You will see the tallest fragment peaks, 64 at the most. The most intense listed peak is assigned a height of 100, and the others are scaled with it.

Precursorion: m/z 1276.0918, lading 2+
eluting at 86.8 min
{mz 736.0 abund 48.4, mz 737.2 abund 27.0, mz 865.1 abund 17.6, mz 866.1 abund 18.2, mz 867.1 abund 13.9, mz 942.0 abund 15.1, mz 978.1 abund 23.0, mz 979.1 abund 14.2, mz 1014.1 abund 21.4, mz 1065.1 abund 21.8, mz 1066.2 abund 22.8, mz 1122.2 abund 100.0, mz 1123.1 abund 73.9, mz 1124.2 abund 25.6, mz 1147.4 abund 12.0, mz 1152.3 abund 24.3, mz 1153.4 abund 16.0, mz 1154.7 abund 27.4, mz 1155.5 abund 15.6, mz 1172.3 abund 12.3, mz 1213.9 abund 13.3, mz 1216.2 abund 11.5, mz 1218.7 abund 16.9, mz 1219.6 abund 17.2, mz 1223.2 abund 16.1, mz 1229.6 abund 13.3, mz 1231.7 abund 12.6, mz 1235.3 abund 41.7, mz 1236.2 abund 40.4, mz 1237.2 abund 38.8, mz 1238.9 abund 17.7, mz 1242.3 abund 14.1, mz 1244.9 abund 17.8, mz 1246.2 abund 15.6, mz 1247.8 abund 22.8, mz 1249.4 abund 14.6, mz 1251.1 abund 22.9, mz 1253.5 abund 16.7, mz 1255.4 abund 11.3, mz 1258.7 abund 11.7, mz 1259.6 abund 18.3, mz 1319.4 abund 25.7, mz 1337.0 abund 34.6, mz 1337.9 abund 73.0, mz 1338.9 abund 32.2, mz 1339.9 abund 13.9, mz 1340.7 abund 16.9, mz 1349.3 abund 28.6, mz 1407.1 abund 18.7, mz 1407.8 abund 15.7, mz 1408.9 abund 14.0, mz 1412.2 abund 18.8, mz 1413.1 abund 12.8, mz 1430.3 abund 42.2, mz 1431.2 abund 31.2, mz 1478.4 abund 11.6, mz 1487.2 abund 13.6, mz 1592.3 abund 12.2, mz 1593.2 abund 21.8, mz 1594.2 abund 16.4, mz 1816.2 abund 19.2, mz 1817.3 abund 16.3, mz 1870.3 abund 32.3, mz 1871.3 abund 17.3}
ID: SGVFGAYNYDELLGSLEGNEGFGR [90%]
Elemental formula: C113H163N29O39; Mass error: +1.1 ppm; Backbone bonds with an ion: 7 of 23; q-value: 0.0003; Neutral mass: 2550.169 Da; Order taken from the database: S1-Y9, D10-L12, G18-R24
Peak assignments:
| m/z | ion |
|---|---|
| 736.0 | y(7) |
| 737.2 | y(7) iso1 |
| 865.1 | y(8) |
| 942.0 | b(9)-NH3 |
| 978.1 | y(9) |
| 979.1 | y(9) iso1 |
| 1065.1 | y(10) |
| 1122.2 | y(11) |
| 1123.1 | y(11) iso1 |
| 1235.3 | y(12) |
| 1236.2 | y(12) iso1 |
| 1592.3 | y(15) |

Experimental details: Protein cleavage by trypsin. The experiment used CID for fragmentation. MS2 resolution: low (0.5 m/z tolerance).